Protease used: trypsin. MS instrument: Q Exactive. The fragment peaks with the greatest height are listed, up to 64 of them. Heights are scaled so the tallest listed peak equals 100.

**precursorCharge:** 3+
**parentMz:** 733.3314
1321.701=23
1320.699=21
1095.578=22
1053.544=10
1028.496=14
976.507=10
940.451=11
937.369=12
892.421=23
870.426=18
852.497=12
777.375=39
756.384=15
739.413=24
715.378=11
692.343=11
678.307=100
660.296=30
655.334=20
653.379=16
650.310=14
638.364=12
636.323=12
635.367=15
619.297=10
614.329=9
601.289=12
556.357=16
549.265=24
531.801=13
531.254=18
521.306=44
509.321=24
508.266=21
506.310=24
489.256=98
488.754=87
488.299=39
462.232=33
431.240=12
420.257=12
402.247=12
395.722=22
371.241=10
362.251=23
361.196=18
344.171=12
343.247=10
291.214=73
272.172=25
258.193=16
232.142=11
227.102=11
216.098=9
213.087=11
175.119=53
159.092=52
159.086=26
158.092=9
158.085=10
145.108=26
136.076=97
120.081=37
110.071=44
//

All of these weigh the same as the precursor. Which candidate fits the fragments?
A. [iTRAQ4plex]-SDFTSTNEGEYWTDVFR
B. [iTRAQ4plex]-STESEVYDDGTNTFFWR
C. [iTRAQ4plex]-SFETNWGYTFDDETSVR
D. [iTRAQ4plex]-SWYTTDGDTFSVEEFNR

Candidate B: [iTRAQ4plex]-STESEVYDDGTNTFFWR.

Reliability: 99%
Marked peaks: Imm-F = 120.081 | Imm-Y = 136.076 | tag ion = 145.108 | y1-NH3 = 158.092 | Imm-W = 159.092 | y1 = 175.119 | b1 = 232.142 | y2-NH3 = 344.171 | y2 = 361.196 | b3 = 462.232 | y3 = 508.266 | b4-H2O = 531.254 | b4 = 549.265 | a5 = 650.310 | y4 = 655.334 | b5-H2O = 660.296 | b5 = 678.307 | y5 = 756.384 | b6 = 777.375 | y6 = 870.426 | y8 = 1028.496